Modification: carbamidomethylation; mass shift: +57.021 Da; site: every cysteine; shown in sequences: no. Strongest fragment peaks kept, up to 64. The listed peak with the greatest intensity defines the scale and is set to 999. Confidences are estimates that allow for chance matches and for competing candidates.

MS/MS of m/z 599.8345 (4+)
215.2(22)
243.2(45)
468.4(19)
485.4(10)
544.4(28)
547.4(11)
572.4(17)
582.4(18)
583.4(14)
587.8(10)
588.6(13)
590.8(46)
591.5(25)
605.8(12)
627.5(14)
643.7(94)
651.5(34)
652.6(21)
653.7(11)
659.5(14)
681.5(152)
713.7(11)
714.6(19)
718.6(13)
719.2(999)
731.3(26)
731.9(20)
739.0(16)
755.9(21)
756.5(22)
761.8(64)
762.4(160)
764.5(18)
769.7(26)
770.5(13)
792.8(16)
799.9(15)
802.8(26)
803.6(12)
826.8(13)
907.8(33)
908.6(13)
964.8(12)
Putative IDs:
* IELLNPLGDKSPIQNFLDKNK, probability 90%
Mods: none; Calculated monoisotopic mass: 2395.3111 Da; Mass error: -0.9 ppm; Matched intensity: 61%; Bond coverage: 6 of 20; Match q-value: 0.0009; Source protein: Methylmalonyl-CoA epimerase, mitochondrial (A0A8W8IAC4); Organism: Magallana gigas; Observed mass: 2395.309 Da
Assignments:
a2 215.2
b11++ 590.8
y18+++ 681.5
y19+++ 719.2
y20+++ 761.8
y14++ 802.8
y16++ 907.8

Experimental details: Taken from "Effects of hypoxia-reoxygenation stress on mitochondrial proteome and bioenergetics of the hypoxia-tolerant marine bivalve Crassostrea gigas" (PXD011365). Organism: Magallana gigas. Sample conditions: material: gill mitochondria; extract: phosphoprotein-enriched mitochondrial proteins. Protease used: trypsin. Fragment tolerance: 0.5 m/z.